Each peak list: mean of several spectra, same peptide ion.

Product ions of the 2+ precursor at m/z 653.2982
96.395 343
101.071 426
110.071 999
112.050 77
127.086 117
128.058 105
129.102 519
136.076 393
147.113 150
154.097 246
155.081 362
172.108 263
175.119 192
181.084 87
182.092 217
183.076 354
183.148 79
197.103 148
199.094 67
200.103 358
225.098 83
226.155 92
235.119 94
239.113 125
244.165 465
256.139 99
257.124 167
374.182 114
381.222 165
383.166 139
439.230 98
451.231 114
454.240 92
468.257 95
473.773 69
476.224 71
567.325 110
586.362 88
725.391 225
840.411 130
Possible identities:
1) QAGYD[+45.9877]ASVSHPK - 99%
Modified residues: methylthio (MMTS) blocking on D5 | Monoisotopic mass: 1304.5819 Da | Cleavages seen: 8 of 11 | Taxon: Escherichia coli | Stretches of unproven order: Q1-A2, Y4-D5, A6-S7
Peak labels: {"147.113": "y1", "244.165": "y2", "381.222": "y3", "468.257": "y4", "567.325": "y5", "725.391": "y7", "200.103": "b2", "257.124": "b3", "129.102": "y1-18", "226.155": "y2-18", "451.231": "y4-17", "182.092": "b2-18", "183.076": "b2-17", "239.113": "b3-18", "101.071": "a1", "172.108": "a2", "197.103": "internal SH-28", "225.098": "internal SH", "235.119": "internal HP", "110.071": "imm H", "136.076": "imm Y"}

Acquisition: Material from Escherichia coli was analysed. MS2 fragmentation method: HCD.